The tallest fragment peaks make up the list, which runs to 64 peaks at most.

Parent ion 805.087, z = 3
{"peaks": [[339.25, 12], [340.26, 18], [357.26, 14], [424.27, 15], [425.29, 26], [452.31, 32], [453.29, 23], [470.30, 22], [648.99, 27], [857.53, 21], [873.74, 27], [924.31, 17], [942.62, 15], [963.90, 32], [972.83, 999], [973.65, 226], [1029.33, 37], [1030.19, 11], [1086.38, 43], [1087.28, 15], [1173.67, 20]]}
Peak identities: y7 at 857.53; y10 at 1173.67; y11³⁺ at 425.29; y15²⁺ at 873.74; y17²⁺ at 972.83; y17³⁺ at 648.99; y18²⁺ at 1029.33; y19²⁺ at 1086.38; b3 at 357.26; b4 at 470.30; b4-H2O at 452.31
Potential peptides: {"QNNIPTFPTQVGMKPEEILEK": "probable, 90%"}
PTMs: none
Chemical formula: C107H173N27O34S
Theoretical neutral mass: 2412.2359 Da
Bond coverage: 7 of 20
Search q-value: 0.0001
Protein: Signal recognition particle protein (srp54, Q6ML93)
Organism: Bdellovibrio bacteriovorus
Observed mass: 2412.239 Da
Order not fixed by the main ion series: Q1-N2, P5-T6, F7-Q10, G12-K14, P15-K21

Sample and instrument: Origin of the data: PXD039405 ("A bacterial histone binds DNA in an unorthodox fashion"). Peptides were generated by digestion with trypsin. Tandem mass spectra were obtained by CID. Fragment m/z values are accurate only to about 0.5.